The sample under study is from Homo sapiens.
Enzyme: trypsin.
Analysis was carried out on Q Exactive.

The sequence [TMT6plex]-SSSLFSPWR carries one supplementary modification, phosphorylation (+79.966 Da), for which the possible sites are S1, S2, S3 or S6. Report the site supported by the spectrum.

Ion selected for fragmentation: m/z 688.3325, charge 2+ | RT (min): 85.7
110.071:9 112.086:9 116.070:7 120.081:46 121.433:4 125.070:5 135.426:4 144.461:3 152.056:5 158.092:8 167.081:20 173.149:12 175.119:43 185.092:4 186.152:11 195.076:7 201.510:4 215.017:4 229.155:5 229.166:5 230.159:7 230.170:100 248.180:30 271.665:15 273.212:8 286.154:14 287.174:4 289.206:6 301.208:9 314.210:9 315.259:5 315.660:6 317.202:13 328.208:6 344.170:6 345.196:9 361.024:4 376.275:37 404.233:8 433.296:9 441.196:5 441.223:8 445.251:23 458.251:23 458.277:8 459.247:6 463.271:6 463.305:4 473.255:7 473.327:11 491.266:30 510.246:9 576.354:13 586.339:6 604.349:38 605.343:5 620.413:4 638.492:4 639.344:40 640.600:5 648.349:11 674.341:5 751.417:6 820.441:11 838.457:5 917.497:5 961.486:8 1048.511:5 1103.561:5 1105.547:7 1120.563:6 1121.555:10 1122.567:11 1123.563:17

Site = S6; peptide = [TMT6plex]-SSSLFS[Phospho]PWR. Looking at b_3+ at 491.266, b_4+ at 604.349 and b_5+ at 751.417, the match is with S6, not with S3. Compatible with b_2+ at 404.233, b_3+ at 491.266 and b_4+ at 604.349: S6. Not compatible: S2. Compatible with b_1+ at 317.202, b_3+ at 491.266 and b_4+ at 604.349: S6. Not compatible: S1.

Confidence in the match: 0.99
Ion assignments: y_1+ (175.12) | y_3+ (458.25) | b_1+ (317.20) | b_2+ (404.23) | b_3+ (491.27) | b_4+ (604.35) | b_5+ (751.42) | y_1-NH3+ (158.09) | y_2-NH3+ (344.17) | y_3-NH3+ (441.22) | y_5-H3PO4+ (674.34) | y_8-H3PO4+ (961.49) | b_3-H2O+ (473.26) | b_4-H2O+ (586.34) | b_6-H3PO4+ (820.44) | b_7-H3PO4+ (917.50) | b_8-H3PO4+ (1103.56) | a_1+ (289.21) | a_3+ (463.27) | a_4+ (576.35) | p-H3PO4++ (639.34) | immonium R-NH3 (112.09) | immonium F (120.08) | cleaved tag (230.17)